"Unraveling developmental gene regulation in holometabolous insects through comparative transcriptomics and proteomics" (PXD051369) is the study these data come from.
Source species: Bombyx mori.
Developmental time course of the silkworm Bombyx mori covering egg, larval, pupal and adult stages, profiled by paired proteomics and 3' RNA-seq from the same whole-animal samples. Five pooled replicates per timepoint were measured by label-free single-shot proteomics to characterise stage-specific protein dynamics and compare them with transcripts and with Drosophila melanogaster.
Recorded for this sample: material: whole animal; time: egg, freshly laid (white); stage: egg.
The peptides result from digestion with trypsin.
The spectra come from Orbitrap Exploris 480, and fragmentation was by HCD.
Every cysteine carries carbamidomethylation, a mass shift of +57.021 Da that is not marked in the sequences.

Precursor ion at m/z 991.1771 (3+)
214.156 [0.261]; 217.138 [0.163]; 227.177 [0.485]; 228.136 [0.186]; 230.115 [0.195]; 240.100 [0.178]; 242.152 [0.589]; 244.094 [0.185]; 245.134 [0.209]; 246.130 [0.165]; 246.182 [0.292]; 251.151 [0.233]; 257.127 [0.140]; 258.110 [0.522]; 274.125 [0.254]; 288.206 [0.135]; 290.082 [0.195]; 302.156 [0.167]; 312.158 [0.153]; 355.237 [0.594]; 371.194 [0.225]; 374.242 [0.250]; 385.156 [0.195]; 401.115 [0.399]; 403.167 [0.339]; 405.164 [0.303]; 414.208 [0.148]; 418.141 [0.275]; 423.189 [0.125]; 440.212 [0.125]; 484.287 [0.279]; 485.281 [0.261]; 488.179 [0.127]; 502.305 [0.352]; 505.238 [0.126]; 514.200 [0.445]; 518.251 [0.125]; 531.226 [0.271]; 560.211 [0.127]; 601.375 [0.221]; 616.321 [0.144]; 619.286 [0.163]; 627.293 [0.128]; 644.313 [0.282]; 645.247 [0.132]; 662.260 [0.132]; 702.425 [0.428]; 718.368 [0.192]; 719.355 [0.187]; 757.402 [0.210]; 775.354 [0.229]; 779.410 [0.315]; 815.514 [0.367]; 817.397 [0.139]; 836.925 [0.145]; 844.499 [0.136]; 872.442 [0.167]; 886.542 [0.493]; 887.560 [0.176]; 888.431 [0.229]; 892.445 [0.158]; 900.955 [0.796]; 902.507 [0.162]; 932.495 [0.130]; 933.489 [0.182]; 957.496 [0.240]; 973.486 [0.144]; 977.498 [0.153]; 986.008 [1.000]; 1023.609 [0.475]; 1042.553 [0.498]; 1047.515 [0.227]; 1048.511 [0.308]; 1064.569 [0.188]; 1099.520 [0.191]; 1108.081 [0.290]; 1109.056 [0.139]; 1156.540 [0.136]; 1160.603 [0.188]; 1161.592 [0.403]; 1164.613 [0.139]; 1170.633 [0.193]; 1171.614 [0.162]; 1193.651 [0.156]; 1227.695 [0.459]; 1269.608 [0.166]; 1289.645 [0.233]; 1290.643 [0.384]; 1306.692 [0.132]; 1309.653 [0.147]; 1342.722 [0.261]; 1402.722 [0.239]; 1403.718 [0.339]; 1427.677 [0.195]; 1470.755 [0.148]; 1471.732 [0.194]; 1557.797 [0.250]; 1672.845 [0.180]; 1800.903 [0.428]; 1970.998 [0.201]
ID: ILQECLMLGIGADSQDGFHALTVQQVK [99%]
PTMs: only the fixed ones
Precursor mass error: +5.1 ppm
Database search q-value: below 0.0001
Protein match: B3/B4 tRNA-binding domain-containing protein (A0A8R1WIQ6)
Organism: Bombyx mori
Precursor neutral mass: 2970.509 Da
Labelled peaks: 246.182 [y2], 374.242 [y3], 502.305 [y4], 601.375 [y5], 702.425 [y6], 815.514 [y7], 886.542 [y8], 1023.609 [y9], 1227.695 [y11], 1342.722 [y12], 1557.797 [y14], 779.410 [y14^2+], 1672.845 [y15], 836.925 [y15^2+], 872.442 [y16^2+], 1800.903 [y17], 900.955 [y17^2+], 957.496 [y18^2+], 1970.998 [y19], 986.008 [y19^2+], 1042.553 [y20^2+], 1108.081 [y21^2+], 1164.613 [y22^2+], 227.177 [b2], 355.237 [b3], 484.287 [b4], 644.313 [b5], 757.402 [b6], 888.431 [b7], 1171.614 [b10], 485.281 [y4-NH3], 892.445 [y17-NH3^2+], 977.498 [y19-NH3^2+], 627.293 [b5-NH3], 1290.643 [b24-H2O^2+], 616.321 [a5], 214.156 [int LQ-CO], 217.138 [int LM-CO], 228.136 [int VQ], 230.115 [int QE-CO], 240.100 [int QE-H2O], 242.152 [int LQ], 244.094 [int QD], 245.134 [int LM], 246.130 [int CL-CO], 257.127 [int QQ], 258.110 [int QE], 274.125 [int CL], 290.082 [int EC], 302.156 [int MLG], 371.194 [int LQE], 385.156 [int ECL-H2O], 403.167 [int ECL], 405.164 [int CLM], 418.141 [int QEC], 518.251 [int CLML], 531.226 [int LQEC]